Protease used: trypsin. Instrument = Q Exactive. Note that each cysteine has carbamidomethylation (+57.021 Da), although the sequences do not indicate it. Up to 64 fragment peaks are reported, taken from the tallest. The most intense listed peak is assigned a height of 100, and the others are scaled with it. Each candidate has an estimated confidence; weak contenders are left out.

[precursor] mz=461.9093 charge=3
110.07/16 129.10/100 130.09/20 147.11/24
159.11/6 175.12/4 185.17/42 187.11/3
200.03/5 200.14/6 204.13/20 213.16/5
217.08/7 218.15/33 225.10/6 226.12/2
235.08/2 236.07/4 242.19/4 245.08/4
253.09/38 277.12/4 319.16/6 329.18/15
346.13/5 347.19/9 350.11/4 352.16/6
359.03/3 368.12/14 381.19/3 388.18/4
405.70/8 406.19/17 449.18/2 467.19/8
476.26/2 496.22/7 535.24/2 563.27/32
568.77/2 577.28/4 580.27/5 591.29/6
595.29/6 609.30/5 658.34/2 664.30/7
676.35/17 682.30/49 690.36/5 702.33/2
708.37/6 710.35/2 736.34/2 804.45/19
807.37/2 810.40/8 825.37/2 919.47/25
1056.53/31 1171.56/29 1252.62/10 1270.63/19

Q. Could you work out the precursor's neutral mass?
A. Take the m/z, subtract 1.00728, multiply what remains by 3, and you get 1382.706 Da.

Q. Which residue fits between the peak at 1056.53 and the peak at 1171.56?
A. With a residue mass of 115.03, aspartate (D) matches the gap of 115.03.

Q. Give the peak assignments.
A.
  110.07 immonium H
  129.10 y1-H2O
  130.09 y1-NH3
  147.11 y1
  185.17 a2
  200.14 y2-H2O
  213.16 b2
  217.08 int(TD)
  218.15 y2
  225.10 int(DH-CO)
  245.08 int(DE)
  253.09 int(DH)
  329.18 y3-H2O
  346.13 int(TDE)
  347.19 y3
  352.16 int(VDH)
  368.12 int(DHD)
  381.19 int(HDK)
  467.19 int(VDHD)
  496.22 int(DHDK)
  563.27 y5
  577.28 y10-H2O²⁺
  580.27 b5
  658.34 y6-H2O
  676.35 y6
  690.36 b6-H2O
  708.37 b6
  804.45 y7
  919.47 y8
  1056.53 y9
  1171.56 y10
  1252.62 y11-H2O
  1270.63 y11

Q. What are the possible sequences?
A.
#1 LVDHDKITDEAK (0.99)
Looks chimeric with: IKFESDGK (2+), giving y2 204.13, b2 242.19, y3 319.16, y4 406.19, y5 535.24, y6 682.30, y7 810.40